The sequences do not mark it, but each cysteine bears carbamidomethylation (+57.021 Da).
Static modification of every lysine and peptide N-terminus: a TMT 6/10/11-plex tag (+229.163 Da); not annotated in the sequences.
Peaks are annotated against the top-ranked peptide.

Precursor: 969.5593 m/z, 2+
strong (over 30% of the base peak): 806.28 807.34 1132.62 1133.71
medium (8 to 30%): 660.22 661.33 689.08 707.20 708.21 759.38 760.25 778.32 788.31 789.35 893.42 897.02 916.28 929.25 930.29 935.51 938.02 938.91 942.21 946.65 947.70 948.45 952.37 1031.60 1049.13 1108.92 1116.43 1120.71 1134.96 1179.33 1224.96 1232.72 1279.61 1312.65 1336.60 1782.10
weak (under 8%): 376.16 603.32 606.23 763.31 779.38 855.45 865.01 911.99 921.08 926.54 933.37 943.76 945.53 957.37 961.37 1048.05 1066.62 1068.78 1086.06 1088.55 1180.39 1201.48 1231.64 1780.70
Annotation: y1 376.16, y3 603.32, b3 606.23, y4 660.22, b4 707.20, y5 759.38, a5 778.32, b5-H2O 788.31, b5 806.28, y6-NH3 855.45, b7 1066.62, y8 1132.62, y9 1231.64
Peptide call: DFNTVPYIVGINK
How sure: 0.99
Competing matches: none found
Theoretical neutral mass: 1937.1028 Da; Precursor error: +0.6 ppm; Cleavages seen: 8 of 12; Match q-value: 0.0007

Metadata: In terms of species, the sample is from Sus scrofa domesticus. Conditions of this sample: material: lung tissue; tmt mix: control and hydrogen sulfide inhalation lung samples; fraction: fraction 4. Digestion of the proteins employed trypsin. Instrument used: Orbitrap Fusion Lumos. Fragmentation used: CID. Fragment masses are of low resolution, good to about 0.5 m/z.